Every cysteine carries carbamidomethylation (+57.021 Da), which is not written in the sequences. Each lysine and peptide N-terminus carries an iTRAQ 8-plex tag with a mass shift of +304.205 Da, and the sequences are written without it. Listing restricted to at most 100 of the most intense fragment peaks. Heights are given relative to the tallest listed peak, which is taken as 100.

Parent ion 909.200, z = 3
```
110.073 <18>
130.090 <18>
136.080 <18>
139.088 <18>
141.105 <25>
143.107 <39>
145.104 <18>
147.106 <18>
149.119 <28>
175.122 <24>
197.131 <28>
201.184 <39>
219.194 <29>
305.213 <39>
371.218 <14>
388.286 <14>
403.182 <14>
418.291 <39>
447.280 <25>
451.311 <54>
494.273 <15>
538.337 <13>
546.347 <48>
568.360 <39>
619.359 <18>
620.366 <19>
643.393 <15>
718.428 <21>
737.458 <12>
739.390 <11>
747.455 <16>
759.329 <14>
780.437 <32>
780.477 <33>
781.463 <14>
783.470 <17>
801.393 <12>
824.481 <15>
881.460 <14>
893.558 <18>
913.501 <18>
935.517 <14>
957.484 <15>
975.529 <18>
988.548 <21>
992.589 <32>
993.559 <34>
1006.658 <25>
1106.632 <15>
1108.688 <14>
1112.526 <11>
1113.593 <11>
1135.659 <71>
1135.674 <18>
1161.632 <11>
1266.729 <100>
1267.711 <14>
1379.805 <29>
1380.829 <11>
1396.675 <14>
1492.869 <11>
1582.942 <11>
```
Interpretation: LQPHLLEMLIQLPANSATK - confident, 99%
Calculated monoisotopic mass: 2724.5822 Da
Matched intensity: 32%
Cleavages seen: 10 of 18
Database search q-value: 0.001
Taxon: Felis catus
Neutral mass: 2724.578 Da
Residues whose order the peaks leave open: P3-H4, L6-E7, Q11-A14, N15-T18
Matched peaks: 110.073 (imm H); 305.213 (cleaved tag); 418.291 (b1); 447.280 (b5^2); 451.311 (y1); 546.347 (b2); 780.477 (b4); 824.481 (y5); 893.558 (b5); 975.529 (y7-17); 1135.674 (b7); 1266.729 (b8); 1379.805 (b9); 1492.869 (b10)

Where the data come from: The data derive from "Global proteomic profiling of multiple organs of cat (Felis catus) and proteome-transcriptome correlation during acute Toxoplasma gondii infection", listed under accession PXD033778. The analysed material came from Felis catus. The sample: time: 7 days post-infection. Proteolysis: trypsin. The data come from TripleTOF 5600.